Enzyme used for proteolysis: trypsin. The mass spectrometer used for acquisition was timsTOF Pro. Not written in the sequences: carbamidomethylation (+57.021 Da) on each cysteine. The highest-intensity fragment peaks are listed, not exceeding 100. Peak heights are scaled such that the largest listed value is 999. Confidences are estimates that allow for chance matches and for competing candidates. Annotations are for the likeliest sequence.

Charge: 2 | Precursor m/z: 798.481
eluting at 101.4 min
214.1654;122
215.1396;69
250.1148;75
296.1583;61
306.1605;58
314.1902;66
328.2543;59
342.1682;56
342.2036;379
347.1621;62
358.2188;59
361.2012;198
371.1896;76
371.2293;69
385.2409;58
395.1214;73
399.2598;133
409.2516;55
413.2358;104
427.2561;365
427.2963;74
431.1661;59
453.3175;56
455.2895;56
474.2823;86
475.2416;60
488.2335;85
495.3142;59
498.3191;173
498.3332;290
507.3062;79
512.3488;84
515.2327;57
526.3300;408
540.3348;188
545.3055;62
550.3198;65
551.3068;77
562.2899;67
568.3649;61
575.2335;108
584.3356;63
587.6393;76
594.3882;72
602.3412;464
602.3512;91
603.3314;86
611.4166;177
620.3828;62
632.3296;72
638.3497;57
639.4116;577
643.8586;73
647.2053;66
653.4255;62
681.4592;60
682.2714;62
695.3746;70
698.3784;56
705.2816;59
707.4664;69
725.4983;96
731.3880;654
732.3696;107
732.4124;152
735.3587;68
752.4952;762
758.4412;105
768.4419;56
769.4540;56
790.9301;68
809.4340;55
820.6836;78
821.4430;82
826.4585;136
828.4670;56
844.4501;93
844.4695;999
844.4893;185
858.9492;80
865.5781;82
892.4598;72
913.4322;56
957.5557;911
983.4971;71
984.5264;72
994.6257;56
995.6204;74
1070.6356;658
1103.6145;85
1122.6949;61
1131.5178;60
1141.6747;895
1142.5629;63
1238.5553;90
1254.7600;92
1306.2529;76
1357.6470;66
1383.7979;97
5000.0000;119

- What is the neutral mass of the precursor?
  1594.947 Da, which is the difference m/z − 1.00728 multiplied by 2.

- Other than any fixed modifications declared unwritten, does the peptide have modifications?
  None.

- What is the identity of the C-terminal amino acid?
  That is arginine (R).

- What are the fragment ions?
  342.2036	b3
361.2012	y2
427.2561	internal LELA
427.2963	a4
455.2895	b4
474.2823	y3
498.3332	a5
526.3300	b5
584.3356	y4-H2O
602.3412	y4
611.4166	a6
639.4116	b6
731.3880	y5
752.4952	b7
826.4585	y6-H2O
844.4695	y6
865.5781	b8
957.5557	y7
994.6257	b9
1070.6356	y8
1122.6949	b10
1141.6747	y9
1254.7600	y10
1383.7979	y11

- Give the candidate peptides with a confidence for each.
  VLELALLLEQLWR
Estimated probability: 99%
Not ruled out: none close

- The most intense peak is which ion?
  It is y6 at m/z 844.4695: the last 6 residues (LEQLWR), charge 1+.

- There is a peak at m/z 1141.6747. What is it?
  m/z 1141.6747 = y9; the last 9 residues (ALLLEQLWR), charge 1+.